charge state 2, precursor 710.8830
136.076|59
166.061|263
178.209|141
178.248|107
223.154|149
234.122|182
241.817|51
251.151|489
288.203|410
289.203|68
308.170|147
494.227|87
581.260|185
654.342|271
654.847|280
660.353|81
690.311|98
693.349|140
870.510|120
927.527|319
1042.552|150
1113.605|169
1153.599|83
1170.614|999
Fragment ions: 288.20 -> y2 +LR | 870.51 -> y8 | 927.53 -> y9 +G | 1042.55 -> y10 +D | 1113.61 -> y11 +A | 1170.61 -> y12 +G | 654.34 -> y13(2+) +H | 251.15 -> b2 +IH | 308.17 -> b3 +G | 1153.60 -> y12-17 | 223.15 -> a2 | 654.85 -> y13(2+)+i
First choice: IHGADGPLAVSDLR
Confidence in the match: very strong
Theoretical neutral mass: 1419.7470 Da
Explained intensity: 71%
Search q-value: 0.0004
Measured neutral mass: 1419.751 Da

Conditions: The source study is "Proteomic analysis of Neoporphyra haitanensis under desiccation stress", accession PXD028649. The sample under study is from Pyropia haitanensis. Experimental condition: material: thalli; treatment: desiccation to 5% relative water content. Proteins were subjected to digestion with trypsin. Setup: Orbitrap Fusion Lumos, HCD.